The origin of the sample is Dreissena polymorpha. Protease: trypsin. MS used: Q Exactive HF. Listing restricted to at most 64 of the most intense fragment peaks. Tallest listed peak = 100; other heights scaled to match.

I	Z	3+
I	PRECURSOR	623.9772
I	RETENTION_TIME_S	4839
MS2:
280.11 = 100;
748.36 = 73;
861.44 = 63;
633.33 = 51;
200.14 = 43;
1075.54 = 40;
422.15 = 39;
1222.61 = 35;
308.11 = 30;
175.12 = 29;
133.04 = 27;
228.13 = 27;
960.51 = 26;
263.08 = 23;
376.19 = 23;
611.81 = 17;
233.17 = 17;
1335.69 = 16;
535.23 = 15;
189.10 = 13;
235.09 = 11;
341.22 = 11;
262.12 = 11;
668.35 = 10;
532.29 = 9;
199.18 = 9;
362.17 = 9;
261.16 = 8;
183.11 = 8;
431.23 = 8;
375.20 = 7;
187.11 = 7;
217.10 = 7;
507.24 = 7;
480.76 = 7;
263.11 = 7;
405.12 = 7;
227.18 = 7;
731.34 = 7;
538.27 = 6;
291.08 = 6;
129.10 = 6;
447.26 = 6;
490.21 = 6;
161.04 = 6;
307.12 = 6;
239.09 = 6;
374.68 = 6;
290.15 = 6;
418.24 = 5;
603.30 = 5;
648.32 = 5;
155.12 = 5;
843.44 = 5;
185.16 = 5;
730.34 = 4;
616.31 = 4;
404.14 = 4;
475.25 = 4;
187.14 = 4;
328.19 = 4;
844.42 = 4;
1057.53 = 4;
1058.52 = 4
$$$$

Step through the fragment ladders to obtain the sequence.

The 3+ precursor at m/z 623.9772 corresponds to a neutral mass of 1868.910 Da.

The y series goes from the C-terminus, and its starting value is water plus a proton (19.018):
y1 175.12: +156.10 = R
y2 290.15: +115.03 = D
y3 418.24: +128.09 = K
y4 532.29: +114.05 = N
y5 633.33: +101.04 = T
y6 748.36: +115.03 = D
y7 861.44: +113.08 = L/I
y8 960.51: +99.07 = V
y9 1075.54: +115.03 = D
y10 1222.61: +147.07 = F
y11 1335.69: +113.08 = L/I
Step from the last y ion to MH+: 534.23 = an unassigned stretch

b ions in order from the N-terminus, measured from a proton (1.007):
b2 308.11: +307.10 = tentatively C(+57.02) + F, order unknown
b3 422.15: +114.04 = N
b4 535.23: +113.08 = L/I
b5 648.32: +113.09 = L/I

That gives <307.10>NLLFDVLDTNKDR; these steps do not settle the rest. Each L may be isoleucine.

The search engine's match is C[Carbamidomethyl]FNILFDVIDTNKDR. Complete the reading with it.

307.10 Da is C[Carbamidomethyl]F, whose residues add up to 307.099.
Peptide mass: 1868.909 Da (calculated).

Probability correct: 99%
Explained peaks:
280.11  a2
748.36  y6
861.44  y7
633.33  y5
200.14  int. NI-CO
1075.54  y9
422.15  b3
1222.61  y10
308.11  b2
175.12  y1
133.04  a1
228.13  int. NI
960.51  y8
376.19  int. LFD
611.81  y10++
233.17  int. LF-CO
1335.69  y11
535.23  b4
341.22  int. NIL
262.12  int. FN
668.35  y11++
532.29  y4
199.18  int. IL-CO
362.17  int. FDV
261.16  int. LF
431.23  y7++
375.20  int. FNI
507.24  a4
480.76  y8++
405.12  b3-NH3
227.18  int. IL
731.34  y6-NH3
538.27  y9++
374.68  y6++
290.15  y2
418.24  y3
648.32  b5
843.44  y7-H2O
730.34  y6-H2O
616.31  y5-NH3
404.14  b3-H2O
475.25  int. LFDV
328.19  int. DVI
844.42  y7-NH3
1057.53  y9-H2O
1058.52  y9-NH3